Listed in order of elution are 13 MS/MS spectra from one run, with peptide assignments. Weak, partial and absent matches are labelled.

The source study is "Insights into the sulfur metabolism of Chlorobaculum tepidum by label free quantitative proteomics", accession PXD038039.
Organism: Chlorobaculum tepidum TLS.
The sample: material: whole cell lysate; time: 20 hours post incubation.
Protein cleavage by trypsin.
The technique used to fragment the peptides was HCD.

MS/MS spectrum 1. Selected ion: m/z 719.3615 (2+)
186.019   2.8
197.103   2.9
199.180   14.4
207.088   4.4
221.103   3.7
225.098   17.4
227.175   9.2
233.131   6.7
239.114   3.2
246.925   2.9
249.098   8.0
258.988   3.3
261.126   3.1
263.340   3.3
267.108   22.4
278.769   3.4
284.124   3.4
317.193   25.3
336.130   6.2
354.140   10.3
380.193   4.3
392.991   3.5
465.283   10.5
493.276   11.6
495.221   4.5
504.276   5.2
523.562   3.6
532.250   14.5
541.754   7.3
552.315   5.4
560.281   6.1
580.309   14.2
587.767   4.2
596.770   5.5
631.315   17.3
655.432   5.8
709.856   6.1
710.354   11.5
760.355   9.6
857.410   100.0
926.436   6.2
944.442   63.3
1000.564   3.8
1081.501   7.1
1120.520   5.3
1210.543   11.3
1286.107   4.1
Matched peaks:
317.193: y_3 +AAR
560.281: y_6 +AGD
631.315: y_7 +A
760.355: y_8 +E
857.410: y_9 +P
944.442: y_10 +S
1081.501: y_11 +H
1210.543: y_12 +E
227.175: b_2 +LL
493.276: b_4 +EH
580.309: b_5 +S
1120.520: b_11
926.436: y_10-H2O
532.250: y_11-H2O(2+)
596.770: y_12-H2O(2+)
199.180: a_2
465.283: a_4
552.315: a_5
709.856: precursor-H2O(2+)
197.103: int HS-CO
207.088: int HS-H2O
225.098: int HS
239.114: int EH-CO
249.098: int EH-H2O
267.108: int EH
336.130: int EHS-H2O
354.140: int EHS
380.193: int LEH
710.354: precursor-H2O(2+) iso1
Shortlist: {"LLEHSPEAAGDAAR as its M+1 isotope": "99%"}

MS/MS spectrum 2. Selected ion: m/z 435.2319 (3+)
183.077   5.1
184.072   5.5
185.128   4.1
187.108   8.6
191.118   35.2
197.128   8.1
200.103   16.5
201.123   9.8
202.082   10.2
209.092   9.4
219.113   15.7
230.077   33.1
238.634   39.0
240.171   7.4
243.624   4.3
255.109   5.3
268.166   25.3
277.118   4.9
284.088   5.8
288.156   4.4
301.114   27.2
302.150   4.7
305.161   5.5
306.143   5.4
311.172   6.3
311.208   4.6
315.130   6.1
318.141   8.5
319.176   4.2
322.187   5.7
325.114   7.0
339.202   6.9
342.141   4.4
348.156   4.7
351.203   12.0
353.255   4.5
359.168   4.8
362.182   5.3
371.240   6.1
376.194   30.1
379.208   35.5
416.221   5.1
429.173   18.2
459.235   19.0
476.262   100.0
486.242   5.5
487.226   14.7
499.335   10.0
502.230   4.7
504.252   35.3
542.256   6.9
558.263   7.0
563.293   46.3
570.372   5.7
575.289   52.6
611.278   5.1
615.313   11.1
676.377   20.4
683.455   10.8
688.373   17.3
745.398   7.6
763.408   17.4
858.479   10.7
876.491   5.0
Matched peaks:
376.194: y_3 +SNR
504.252: y_4 +Q
575.289: y_5 +A
688.373: y_6 +L
858.479: y_8 +GL
219.113: b_2 +AF
348.156: b_3 +E
502.230: b_5 +PG
615.313: b_6 +L
359.168: y_3-NH3
486.242: y_4-H2O
487.226: y_4-NH3
243.624: y_4-H2O(2+)
558.263: y_5-NH3
191.118: a_2
268.166: int PGL
Shortlist: {"AFEPGLLAQSNR as its M+1 isotope": "99%"}

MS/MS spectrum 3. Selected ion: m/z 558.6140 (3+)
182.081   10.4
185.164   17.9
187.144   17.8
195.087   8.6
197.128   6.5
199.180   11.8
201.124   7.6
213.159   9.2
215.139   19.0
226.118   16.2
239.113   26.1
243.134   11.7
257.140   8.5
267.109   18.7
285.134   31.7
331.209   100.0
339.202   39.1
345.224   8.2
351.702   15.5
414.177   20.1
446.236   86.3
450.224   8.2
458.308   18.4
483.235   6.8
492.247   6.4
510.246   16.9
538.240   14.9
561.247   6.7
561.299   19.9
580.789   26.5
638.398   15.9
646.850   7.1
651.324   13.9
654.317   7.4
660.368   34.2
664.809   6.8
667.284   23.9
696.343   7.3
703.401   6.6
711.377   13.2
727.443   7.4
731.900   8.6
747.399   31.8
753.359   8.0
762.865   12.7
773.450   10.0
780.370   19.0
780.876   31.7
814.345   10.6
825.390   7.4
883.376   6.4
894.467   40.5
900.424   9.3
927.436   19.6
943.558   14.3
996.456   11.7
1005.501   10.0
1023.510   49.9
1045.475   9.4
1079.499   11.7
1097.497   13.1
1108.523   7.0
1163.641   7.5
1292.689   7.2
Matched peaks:
331.209: y_3 +GVR
446.236: y_4 +D
660.368: y_6 +TI
747.399: y_7 +S
894.467: y_8 +F
1023.510: y_9 +E
580.789: y_10(2+) +H
654.317: y_11(2+) +F
780.876: y_14(2+) +D(-18.01)GV
651.324: b_6
780.370: b_7 +E
927.436: b_8 +F
1005.501: y_9-H2O
996.456: b_9-H2O
1097.497: b_10-H2O
187.144: int TI-CO
197.128: int TI-H2O
215.139: int TI
239.113: int HE-CO
257.140: int FH-CO
267.109: int HE
285.134: int FH
414.177: int FHE
561.247: int FHEF
Shortlist: {"ID(-18.01)GVFHEFSTIDGVR": "85%"}

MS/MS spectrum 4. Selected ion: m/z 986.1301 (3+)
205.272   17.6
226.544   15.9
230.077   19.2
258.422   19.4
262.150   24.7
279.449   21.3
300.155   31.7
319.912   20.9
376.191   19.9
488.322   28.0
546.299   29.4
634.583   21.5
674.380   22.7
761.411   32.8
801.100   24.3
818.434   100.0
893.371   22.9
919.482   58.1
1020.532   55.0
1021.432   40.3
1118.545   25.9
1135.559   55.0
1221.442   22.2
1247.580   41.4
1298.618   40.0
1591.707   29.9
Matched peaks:
262.150: y_2 +SR
488.322: y_4 +LI
674.380: y_6 +GE
761.411: y_7 +S
818.434: y_8 +G
919.482: y_9 +T
1020.532: y_10 +T
1135.559: y_11 +D
1298.618: y_12 +Y
230.077: b_2 +ND
893.371: b_7
1021.432: b_8 +Q
300.155: int GEL
Shortlist: {"NDYYSHLQTLSTSFYDTTGSGELISR as its M+1 isotope": "90%"}

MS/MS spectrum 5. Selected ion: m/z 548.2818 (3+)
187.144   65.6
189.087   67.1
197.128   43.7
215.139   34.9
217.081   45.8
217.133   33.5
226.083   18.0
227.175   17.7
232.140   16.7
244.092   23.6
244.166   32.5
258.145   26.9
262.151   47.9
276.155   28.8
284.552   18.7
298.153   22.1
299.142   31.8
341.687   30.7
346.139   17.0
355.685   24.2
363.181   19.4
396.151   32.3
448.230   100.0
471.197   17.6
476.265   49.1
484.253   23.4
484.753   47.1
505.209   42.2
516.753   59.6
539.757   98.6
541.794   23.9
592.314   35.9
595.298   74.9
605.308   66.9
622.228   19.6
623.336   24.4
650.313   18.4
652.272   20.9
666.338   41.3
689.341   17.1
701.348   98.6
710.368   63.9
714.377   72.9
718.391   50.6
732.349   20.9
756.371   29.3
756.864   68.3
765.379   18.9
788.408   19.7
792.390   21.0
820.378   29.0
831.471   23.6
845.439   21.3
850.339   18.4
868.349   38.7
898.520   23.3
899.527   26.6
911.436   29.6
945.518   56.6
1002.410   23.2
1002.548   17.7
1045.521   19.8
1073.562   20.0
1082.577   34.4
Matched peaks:
276.155: y_2 +EK
623.336: y_5 +AYL
710.368: y_6 +S
355.685: y_6(2+)
1045.521: y_9 +AE(+21.98)L
701.348: y_12(2+) +NEL
765.379: y_13(2+) +Q
820.378: b_7
258.145: y_2-H2O
756.371: y_13-H2O(2+)
756.864: y_13-NH3(2+)
792.390: a_7
Shortlist: {"LQNELAELSAYLEK with a sodium ion in place of a proton (+21.982 Da) (unlocalised)": "90%"}

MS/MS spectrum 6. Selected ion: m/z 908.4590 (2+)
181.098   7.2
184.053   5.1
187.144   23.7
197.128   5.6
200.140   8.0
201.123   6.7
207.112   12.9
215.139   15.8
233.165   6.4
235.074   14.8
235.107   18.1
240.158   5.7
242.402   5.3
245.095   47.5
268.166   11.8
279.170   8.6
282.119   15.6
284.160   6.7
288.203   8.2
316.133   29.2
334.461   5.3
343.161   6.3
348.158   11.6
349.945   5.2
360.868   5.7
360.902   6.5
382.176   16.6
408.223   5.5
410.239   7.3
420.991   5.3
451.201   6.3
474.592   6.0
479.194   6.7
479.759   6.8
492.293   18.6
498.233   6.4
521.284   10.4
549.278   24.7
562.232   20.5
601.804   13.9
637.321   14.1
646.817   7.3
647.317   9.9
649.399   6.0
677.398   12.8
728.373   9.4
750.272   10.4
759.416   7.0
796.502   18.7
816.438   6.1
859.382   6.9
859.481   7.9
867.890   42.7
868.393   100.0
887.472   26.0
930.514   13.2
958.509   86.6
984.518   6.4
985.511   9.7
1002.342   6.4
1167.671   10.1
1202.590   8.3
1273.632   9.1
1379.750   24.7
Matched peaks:
279.170: y_2 +LF
282.119: b_3 +SGH
549.278: b_6 +PGL
759.416: b_8 +PL
816.438: b_9 +G
887.472: b_10 +A
958.509: b_11 +A
479.759: b_11(2+)
1202.590: b_13 +PM(+15.99)
601.804: b_13(2+)
1273.632: b_14 +A
637.321: b_14(2+)
521.284: a_6
859.481: a_10
930.514: a_11
268.166: int PGL
316.133: int APM(+15.99)
410.239: int PLGAA
479.194: int PM(+15.99)AY
Shortlist: {"SGHPGLPLGAAPM(+15.99)AYTLF": "95%"}

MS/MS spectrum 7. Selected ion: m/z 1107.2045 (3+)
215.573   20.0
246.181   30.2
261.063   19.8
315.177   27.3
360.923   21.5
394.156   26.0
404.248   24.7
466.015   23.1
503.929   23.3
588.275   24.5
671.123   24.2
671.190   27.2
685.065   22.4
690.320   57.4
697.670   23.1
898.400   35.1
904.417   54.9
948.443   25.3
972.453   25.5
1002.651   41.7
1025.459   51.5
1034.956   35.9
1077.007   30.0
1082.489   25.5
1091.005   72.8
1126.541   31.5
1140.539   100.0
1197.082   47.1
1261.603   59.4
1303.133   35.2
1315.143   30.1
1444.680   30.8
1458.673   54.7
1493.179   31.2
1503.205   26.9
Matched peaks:
246.181: y_2 +VK
404.248: y_4 +SA
1315.143: y_25(2+)
315.177: b_3 +ASR
690.320: b_6 +PYD
904.417: b_8 +VD
588.275: b_10(2+) +RD
898.400: b_16(2+)
1091.005: b_21(2+)
1140.539: b_22(2+) +V
1197.082: b_23(2+) +I
1261.603: b_24(2+) +E
1025.459: b_20-H2O(2+)
1082.489: b_21-NH3(2+)
1493.179: b_28-NH3(2+)
Shortlist: {"ASRPYDVDRDGFVMGEGAGSLVIETYESAVK as its M+1 isotope": "90%"}

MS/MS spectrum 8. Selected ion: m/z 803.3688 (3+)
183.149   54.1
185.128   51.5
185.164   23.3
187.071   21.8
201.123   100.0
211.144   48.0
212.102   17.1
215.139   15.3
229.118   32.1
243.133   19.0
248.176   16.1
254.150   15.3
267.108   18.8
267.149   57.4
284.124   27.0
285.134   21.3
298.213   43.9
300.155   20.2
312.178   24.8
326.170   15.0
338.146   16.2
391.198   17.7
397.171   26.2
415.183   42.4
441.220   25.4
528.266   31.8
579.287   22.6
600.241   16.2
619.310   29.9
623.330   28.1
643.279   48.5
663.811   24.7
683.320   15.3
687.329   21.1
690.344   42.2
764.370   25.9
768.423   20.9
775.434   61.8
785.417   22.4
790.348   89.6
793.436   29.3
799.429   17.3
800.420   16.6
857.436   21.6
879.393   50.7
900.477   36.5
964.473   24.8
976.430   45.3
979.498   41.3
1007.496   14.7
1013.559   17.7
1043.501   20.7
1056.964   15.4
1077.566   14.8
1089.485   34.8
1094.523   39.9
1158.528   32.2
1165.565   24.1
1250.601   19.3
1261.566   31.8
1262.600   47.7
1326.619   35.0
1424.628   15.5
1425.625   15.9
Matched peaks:
312.178: y_2 +HR
441.220: y_3 +E
643.279: y_5 +SD
790.348: y_6 +F
976.430: y_7 +W
1261.566: y_10 +GDL
1424.628: y_11 +Y
1089.485: y_18(2+)
229.118: b_2 +DI
326.170: b_3 +P
201.123: a_2
683.320: int PLLEDD
1425.625: y_11 iso1
Shortlist: {"DIPLLEDDAYGDLWFSDEHR as its M+2 isotope": "90%"}

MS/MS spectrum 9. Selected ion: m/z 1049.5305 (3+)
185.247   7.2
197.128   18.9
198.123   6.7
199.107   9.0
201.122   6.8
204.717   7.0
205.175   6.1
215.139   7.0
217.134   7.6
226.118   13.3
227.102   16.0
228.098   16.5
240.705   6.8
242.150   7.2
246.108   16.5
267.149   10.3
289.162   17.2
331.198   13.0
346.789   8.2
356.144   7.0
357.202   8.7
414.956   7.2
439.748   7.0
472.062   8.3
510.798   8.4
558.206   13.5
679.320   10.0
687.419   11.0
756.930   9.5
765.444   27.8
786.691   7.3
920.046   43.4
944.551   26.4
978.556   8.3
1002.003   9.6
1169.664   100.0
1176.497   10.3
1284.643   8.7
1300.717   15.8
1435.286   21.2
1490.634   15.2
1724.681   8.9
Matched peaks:
289.162: y_2 +NR
687.419: y_6
944.551: y_9 +GTV
1169.664: y_11 +PQ
1300.717: y_12 +M
1490.634: b_12
267.149: a_2
Shortlist: {"FFEDKSYEEISDILQMPQGTVATLINR as its M+2 isotope": "60%"}

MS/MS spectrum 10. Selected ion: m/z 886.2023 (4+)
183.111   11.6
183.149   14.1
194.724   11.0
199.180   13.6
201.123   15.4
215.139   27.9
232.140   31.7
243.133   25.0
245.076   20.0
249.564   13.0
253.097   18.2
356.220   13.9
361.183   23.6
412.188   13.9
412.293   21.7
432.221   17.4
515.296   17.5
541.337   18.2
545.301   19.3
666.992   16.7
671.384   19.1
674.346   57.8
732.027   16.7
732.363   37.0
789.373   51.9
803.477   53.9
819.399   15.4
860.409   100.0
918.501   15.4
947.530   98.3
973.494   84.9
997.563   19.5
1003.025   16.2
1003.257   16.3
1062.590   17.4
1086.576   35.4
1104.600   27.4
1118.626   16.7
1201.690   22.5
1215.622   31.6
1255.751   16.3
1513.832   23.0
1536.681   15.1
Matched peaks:
232.140: y_2 +GR
361.183: y_3 +E
432.221: y_4 +A
545.301: y_5 +L
674.346: y_6 +E
789.373: y_7 +D
860.409: y_8 +A
973.494: y_9 +L
1086.576: y_10 +L
1215.622: y_11 +E
412.293: b_4
541.337: b_5 +E
215.139: int LT
243.133: int LE
245.076: int DE
356.220: int LEL
Shortlist: {"ALKVEPAVYHM(+15.99)NEGHSAFLTLELLADELAEGR as its M+2 isotope": "85%"}

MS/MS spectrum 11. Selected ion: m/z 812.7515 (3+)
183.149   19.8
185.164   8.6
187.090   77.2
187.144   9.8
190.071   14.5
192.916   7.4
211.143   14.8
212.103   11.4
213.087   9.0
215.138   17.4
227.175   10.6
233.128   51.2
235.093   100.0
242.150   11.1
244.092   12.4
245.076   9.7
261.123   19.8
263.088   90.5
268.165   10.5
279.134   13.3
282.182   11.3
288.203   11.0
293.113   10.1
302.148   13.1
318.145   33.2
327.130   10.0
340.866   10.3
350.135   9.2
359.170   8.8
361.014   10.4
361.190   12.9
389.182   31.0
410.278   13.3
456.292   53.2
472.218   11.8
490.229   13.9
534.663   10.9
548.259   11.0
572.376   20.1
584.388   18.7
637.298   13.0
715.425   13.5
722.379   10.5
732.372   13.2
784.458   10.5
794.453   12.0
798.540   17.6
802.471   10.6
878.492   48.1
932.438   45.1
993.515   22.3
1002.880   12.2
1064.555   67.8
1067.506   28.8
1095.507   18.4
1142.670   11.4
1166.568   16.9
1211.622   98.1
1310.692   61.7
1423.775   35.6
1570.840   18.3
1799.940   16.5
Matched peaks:
288.203: y_2 +LR
456.292: y_4 +PA
584.388: y_5 +K
715.425: y_6 +M
878.492: y_7 +Y
993.515: y_8 +D
1064.555: y_9 +A
1211.622: y_10 +F
1310.692: y_11 +V
1423.775: y_12 +L
1570.840: y_13 +F
1799.940: y_16 +GAT
263.088: b_2 +MM
245.076: b_2-H2O
235.093: a_2
183.149: int IP-CO
211.143: int IP
233.128: int PY-CO
261.123: int PY
282.182: int PAL
318.145: int PYG
350.135: int ADY
389.182: int PYGA
410.278: int KPAL
490.229: int PYGAT
637.298: int PYGATF
Shortlist: {"MMIPYGATFLVFADYMKPALR as its M+1 isotope": "99%"}

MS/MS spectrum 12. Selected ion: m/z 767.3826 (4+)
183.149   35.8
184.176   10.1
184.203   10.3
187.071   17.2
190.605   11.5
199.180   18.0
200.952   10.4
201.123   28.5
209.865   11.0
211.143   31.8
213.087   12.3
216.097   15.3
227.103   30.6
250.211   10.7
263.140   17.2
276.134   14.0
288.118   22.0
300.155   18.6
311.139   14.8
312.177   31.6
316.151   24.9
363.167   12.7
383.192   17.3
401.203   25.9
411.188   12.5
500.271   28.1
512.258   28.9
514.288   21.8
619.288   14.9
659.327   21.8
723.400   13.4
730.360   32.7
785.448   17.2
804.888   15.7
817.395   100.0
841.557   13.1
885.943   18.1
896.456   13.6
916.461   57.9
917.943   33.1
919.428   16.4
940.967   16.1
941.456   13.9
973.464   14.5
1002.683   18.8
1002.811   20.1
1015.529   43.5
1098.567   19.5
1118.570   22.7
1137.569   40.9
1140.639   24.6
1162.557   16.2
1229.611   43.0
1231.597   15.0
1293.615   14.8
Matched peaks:
312.177: y_2 +HR
512.258: y_4 +AE
659.327: y_5 +F
730.360: y_6 +A
817.395: y_7 +S
916.461: y_8 +V
1015.529: y_9 +V
1162.557: y_10 +M(+15.99)
1293.615: y_11 +M
804.888: y_14(2+) +TTL
917.943: y_16(2+) +PE
201.123: b_2 +VT
316.151: b_3 +D
500.271: b_5 +AL
1098.567: y_10-CH4SO
1229.611: y_11-CH4SO
885.943: y_16-CH4SO(2+)
973.464: y_17-NH3(2+)
288.118: int TDA
300.155: int DAL
363.167: int TNF
401.203: int TDAL
Shortlist: {"VTDALITNFQQPETTLMM(+15.99)VVSAFAEHR as its M+1 isotope": "80%", "VTDALITNFQQPETTLM(+15.99)MVVSAFAEHR as its M+1 isotope": "15%"}

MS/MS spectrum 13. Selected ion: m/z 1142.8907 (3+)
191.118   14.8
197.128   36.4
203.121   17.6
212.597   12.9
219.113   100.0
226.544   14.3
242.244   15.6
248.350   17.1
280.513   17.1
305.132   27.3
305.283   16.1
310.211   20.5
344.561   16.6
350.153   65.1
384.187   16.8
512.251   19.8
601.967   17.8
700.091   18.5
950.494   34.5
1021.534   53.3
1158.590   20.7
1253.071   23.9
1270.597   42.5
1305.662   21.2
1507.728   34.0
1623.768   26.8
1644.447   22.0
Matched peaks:
950.494: y_8
1021.534: y_9 +A
1158.590: y_10 +H
1305.662: y_11 +F
1507.728: y_13 +AM
219.113: b_2 +FA
350.153: b_3 +M
191.118: a_2
197.128: int VP
310.211: int PVL
384.187: int PASQ
Shortlist: {"FAMVPVLEPASQQELYDAMFHAFELSEAVR as its M+1 isotope": "40%", "FAMVPVLEPASQQ(+0.98)ELYDAMFHAFELSEAVR": "10%", "FAMVPVLEPASQ(+0.98)QELYDAMFHAFELSEAVR": "10%"}